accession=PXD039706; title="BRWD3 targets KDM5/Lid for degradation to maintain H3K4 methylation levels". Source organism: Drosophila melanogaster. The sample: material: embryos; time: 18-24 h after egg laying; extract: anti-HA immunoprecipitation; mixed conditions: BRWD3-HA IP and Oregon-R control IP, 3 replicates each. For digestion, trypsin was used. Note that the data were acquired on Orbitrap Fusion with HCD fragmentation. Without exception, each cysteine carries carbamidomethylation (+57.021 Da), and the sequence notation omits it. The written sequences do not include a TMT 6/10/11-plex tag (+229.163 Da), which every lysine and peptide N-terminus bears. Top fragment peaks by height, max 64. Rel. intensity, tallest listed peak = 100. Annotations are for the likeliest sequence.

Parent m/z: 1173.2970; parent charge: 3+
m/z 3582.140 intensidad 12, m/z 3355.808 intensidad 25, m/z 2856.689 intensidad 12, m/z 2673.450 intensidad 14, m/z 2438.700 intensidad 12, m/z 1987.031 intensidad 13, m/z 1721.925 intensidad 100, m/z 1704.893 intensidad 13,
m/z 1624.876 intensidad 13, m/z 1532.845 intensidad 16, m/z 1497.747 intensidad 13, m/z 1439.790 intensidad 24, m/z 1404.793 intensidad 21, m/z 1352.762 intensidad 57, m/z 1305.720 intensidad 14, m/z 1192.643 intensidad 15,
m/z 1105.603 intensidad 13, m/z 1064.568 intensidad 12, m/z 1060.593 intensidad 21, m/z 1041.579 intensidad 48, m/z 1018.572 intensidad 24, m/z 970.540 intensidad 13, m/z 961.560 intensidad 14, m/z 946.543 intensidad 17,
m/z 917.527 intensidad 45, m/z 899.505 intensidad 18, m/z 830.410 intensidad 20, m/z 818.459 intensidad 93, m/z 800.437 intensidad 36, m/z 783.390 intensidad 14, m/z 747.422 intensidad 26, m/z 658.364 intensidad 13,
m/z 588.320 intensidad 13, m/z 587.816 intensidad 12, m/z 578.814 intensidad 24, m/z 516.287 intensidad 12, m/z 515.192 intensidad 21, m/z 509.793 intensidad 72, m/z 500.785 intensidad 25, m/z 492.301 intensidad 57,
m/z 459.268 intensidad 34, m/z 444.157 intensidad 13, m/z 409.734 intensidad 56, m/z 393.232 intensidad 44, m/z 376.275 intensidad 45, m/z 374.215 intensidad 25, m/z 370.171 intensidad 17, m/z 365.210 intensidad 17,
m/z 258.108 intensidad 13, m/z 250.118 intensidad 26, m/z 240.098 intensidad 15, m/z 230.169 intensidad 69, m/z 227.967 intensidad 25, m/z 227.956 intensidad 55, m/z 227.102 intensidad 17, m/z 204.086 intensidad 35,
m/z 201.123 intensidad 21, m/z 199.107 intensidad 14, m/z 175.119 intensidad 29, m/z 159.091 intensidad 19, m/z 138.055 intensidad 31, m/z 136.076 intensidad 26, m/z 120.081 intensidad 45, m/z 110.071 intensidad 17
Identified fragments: y1 +R at 175.119; y4 +AAG at 374.215; y6 +AA at 516.287; y8 +AA at 658.364; y10 +AA at 800.437; y11 +V at 899.505; y12 +A at 970.540; y13 +A at 1041.579; y16 +PTI at 1352.762; y17 +S at 1439.790; y19 +AN at 1624.876; y20 +P at 1721.925; b1 +Y at 393.232; b2 +V at 492.301; b5 +PSA at 747.422; b6 +A at 818.459; b7 +V at 917.527; b8 +T at 1018.572; b9 +S at 1105.603; b10 +S at 1192.643; b11 +L at 1305.720; b12 +V at 1404.793; b13 +Q at 1532.845; y20-NH3 at 1704.893; int(TP) at 199.107; int(VT) at 201.123; int(PANS) at 370.171; imm(Y) at 136.076; whole tag at 230.169
Top candidate: YVPSAAVTSSLVQYTPANSPTIAAVAAAAAAAAGR (confident, 99%)
Mods: only the fixed ones
Formula: C153[13C]4H254N41[15N]O49
Theoretical neutral mass: 3516.8779 Da
Precursor mass error: -2.5 ppm
Bond coverage: 23 of 34
Protein's organism: Drosophila melanogaster
Measured neutral mass: 3516.869 Da
Order taken from the database: P3-A5, Y14-T15, A17-N18, P20-I22, A32-G34